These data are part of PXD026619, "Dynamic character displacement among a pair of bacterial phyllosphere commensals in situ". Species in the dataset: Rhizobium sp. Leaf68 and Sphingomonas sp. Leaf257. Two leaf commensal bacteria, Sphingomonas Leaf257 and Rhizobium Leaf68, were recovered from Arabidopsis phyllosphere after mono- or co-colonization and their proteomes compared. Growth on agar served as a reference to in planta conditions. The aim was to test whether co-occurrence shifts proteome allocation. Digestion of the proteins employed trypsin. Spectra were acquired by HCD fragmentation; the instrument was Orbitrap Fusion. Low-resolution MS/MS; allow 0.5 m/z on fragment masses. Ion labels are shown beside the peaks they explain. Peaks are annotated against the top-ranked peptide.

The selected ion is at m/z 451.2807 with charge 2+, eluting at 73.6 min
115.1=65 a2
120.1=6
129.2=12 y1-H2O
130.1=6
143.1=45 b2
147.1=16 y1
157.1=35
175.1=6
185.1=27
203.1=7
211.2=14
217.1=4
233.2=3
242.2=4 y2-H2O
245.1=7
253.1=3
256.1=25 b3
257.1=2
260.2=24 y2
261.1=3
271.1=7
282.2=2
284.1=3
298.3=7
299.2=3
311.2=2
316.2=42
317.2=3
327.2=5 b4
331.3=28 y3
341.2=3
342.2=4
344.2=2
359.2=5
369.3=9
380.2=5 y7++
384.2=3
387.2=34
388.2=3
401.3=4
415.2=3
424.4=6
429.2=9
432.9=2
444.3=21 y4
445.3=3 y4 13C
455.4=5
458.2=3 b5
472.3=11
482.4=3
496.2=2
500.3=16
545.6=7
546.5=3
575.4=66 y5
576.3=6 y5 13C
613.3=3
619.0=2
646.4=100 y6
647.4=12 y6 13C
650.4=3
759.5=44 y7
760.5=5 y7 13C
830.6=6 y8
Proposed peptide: AALAMLALK
Confidence: very strong, 99%
Elemental formula: C41H76N10O10S; Precursor error: +0.2 ppm; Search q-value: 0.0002; Observed mass: 900.547 Da; Order not shown by the fragments: none